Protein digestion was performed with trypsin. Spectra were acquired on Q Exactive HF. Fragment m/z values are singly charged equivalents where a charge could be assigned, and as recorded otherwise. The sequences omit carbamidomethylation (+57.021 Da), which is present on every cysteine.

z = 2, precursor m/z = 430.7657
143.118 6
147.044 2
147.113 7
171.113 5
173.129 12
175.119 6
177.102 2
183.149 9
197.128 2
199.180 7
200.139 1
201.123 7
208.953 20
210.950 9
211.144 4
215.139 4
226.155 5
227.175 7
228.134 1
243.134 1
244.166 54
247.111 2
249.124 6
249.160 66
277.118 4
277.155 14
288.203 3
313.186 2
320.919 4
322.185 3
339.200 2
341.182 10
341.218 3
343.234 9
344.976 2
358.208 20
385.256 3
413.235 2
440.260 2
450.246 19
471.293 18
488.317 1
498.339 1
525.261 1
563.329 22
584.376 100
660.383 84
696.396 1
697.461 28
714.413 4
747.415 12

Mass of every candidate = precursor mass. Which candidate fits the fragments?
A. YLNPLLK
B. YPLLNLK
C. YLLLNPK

Answer: C (YLLLNPK).

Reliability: very strong
Explained peaks: 147.11 is y1+, 244.17 is y2+, 358.21 is y3+, 471.29 is y4+, 584.38 is y5+, 697.46 is y6+, 277.16 is b2+, 714.41 is b6+, 226.16 is y2-H2O+, 341.18 is y3-NH3+, 249.16 is a2+, 199.18 is internal LL-CO, 200.14 is internal LN-CO, 227.18 is internal LL, 228.13 is internal LN, 341.22 is internal LLN